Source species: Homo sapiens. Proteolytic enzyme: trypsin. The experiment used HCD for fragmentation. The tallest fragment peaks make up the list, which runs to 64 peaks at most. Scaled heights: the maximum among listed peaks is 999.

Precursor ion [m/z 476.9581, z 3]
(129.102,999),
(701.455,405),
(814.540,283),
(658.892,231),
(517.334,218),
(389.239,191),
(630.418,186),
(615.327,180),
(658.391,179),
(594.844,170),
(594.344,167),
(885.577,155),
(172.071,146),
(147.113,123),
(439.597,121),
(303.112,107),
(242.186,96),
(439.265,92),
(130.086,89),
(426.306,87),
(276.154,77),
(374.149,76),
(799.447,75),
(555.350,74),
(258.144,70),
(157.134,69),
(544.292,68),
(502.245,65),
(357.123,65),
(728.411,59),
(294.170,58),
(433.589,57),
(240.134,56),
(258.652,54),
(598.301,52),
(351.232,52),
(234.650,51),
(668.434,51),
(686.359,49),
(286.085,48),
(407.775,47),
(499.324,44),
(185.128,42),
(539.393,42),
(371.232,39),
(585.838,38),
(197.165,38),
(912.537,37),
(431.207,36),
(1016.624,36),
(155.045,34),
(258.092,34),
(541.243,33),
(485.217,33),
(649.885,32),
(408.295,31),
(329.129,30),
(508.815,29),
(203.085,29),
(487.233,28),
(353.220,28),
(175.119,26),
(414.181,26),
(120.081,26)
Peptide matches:
* IKGNMALAIKLEK: very strong, 99%
Modifications: none; Theoretical neutral mass: 1427.8534 Da; Precursor mass error: -0.7 ppm; Matched intensity: 83%; Backbone bonds with an ion: 11 of 12; Source protein: Hydroxysteroid dehydrogenase-like protein 2 (HSDL2, Q6YN16); Position in protein: 397-409
Fragment annotation:
147.113  y1+
276.154  y2+
389.239  y3+
517.334  y4+
630.418  y5+
701.455  y6+
351.232  y6++
814.540  y7+
407.775  y7++
885.577  y8+
1016.624  y9+
508.815  y9++
594.344  y11++
658.391  y12++
439.265  y12+++
242.186  b2+
544.292  b5+
615.327  b6+
728.411  b7+
799.447  b8+
912.537  b9+
129.102  y1-H2O+
130.086  y1-NH3+
258.144  y2-H2O+
371.232  y3-H2O+
499.324  y4-H2O+
649.885  y12-NH3++
598.301  b6-NH3+
157.134  AL-CO internal
172.071  GN internal
185.128  AL internal
203.085  MA internal
303.112  GNM internal
374.149  GNMA internal
426.306  LAIK internal
431.207  KGNM internal
439.597  y12+++ iso1
594.844  y11++ iso1
658.892  y12++ iso1